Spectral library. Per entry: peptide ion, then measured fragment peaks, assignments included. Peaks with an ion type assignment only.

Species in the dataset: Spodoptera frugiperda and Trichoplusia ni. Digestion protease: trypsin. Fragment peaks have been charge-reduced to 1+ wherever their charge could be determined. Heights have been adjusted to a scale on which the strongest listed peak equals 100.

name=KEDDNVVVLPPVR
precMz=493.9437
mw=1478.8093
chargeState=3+
mz	rel. int.	annotation
171.149	2	VV-28 internal
175.119	6	y1
183.149	1	LP-28 internal
199.144	1	VV internal
211.144	2	LP internal
234.650	16	y4(2+)
351.162	2	b6(2+)
354.211	4	y3-17
371.241	13	y3
373.174	2	b3
444.171	4	DDNV internal
450.282	3	y4-18
451.268	11	y4-17
468.293	100	y4
488.200	3	b4
581.378	35	y5
585.217	13	b5-17
602.242	22	b5
673.315	9	a6
680.447	71	y6
683.304	3	b6-18
684.283	12	b6-17
701.311	63	b6
772.385	3	a7
779.513	12	y7
783.354	4	b7-17
800.378	37	b7
871.447	1	a8
882.418	2	b8-17
899.445	26	b8
Estimated probability: 99%

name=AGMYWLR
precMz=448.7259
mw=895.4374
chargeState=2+
mz	rel. int.	annotation
129.066	8	b2
136.076	12	immonium Y
158.093	1	y1-17
159.092	7	immonium W
175.119	19	y1
260.107	6	b3
267.117	11	MY-28 internal
271.175	10	y2-17
288.203	10	y2
295.113	2	MY internal
319.178	2	y4(2+)
322.155	3	YW-28 internal
350.151	5	YW internal
352.132	2	GMY internal
457.257	5	y3-17
474.283	54	y3
620.321	4	y4-17
637.347	100	y4
768.389	29	y5
825.409	48	y6
Estimated probability: 99%

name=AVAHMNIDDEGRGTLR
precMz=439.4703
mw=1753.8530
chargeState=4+
mz	rel. int.	annotation
143.118	23	a2
171.113	6	b2
175.119	7	y1
181.108	8	AH-28 internal
201.124	6	ID-28 internal
209.103	22	AH internal
229.119	2	ID internal
246.092	2	MN internal
340.144	6	AHM internal
385.722	2	y7-18(2+)
446.273	3	y4
501.241	2	y9-17(2+)
561.943	2	y15(3+)
566.293	6	y10(2+)
624.292	11	b6
642.369	5	y6-17
659.397	14	y6
720.356	2	b7-17
788.439	33	y7
903.465	26	y8
1018.493	33	y9
1245.617	31	y11
1376.660	100	y12
1513.723	33	y13
1584.763	15	y14
Estimated probability: 99%

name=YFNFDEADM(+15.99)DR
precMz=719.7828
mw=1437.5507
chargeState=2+
mz	rel. int.	annotation
120.081	40	immonium F
136.076	100	immonium Y
175.119	30	y1
234.124	13	FN-28 internal
262.119	12	FN internal
283.144	82	a2
311.140	31	b2
425.183	10	b3
623.251	12	y5
688.295	11	y6-64
803.317	27	y7-64
867.317	24	y7
950.386	22	y8-64
1014.386	32	y8
1064.429	52	y9-64
Estimated probability: 99%

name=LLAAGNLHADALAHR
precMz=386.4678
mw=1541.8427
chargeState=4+
mz	rel. int.	annotation
129.065	6	AG internal
143.081	8	AA internal
157.134	31	LA-28 internal
172.072	8	GN internal
175.119	46	y1
185.128	40	LA internal
199.180	58	a2
227.175	12	b2
243.109	20	AGN internal
256.165	8	LAA internal
312.179	9	y2
383.216	21	y3
567.341	28	y5
623.333	8	y12(2+)
682.362	52	y6
753.401	100	y7
890.460	96	y8
1174.609	31	y11
Estimated probability: 99%